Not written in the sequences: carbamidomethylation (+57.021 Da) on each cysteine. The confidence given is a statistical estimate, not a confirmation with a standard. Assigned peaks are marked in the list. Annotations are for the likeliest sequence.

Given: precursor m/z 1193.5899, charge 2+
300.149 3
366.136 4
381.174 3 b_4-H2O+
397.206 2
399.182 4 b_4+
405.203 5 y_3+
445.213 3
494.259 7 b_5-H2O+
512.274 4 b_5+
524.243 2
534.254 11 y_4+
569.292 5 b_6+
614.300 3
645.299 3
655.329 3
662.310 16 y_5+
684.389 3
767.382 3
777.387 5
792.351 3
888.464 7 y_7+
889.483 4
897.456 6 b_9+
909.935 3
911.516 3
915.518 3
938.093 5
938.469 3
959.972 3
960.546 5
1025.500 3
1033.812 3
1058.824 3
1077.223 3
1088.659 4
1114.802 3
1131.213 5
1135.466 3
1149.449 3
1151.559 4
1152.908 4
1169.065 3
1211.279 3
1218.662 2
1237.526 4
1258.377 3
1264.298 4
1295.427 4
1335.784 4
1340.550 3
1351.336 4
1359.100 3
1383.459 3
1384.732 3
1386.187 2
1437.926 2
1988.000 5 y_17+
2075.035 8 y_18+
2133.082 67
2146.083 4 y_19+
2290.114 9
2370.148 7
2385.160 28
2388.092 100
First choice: (+26.02)-DVASLGSQLQDTQELLQEETR (confidence 0.90)
Mods: an acetaldehyde adduct on the N-terminus
Theoretical neutral mass: 2385.1660 Da
Error: -0.3 ppm
Backbone bonds with an ion: 10 of 20
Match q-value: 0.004
Source protein: Myosin-11 (Myh11, O08638)
Protein positions: 1309-1329
Organism: Mus musculus
Neutral mass: 2385.165 Da
Residues the ladder does not order: D1-V2, S7-L9, Q10-E14, E19-R21

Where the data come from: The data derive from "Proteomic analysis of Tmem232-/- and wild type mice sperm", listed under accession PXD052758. The sample was prepared from Mus musculus. Experimental condition: material: sperm from caudal epididymis; time: 8 weeks old; multiplexed genotypes: Tmem232 knockout and wild type. Proteolysis: trypsin. MS/MS acquired on timsTOF Pro. Multiply charged fragments may be listed at their singly charged m/z, since the data were charge-deconvoluted.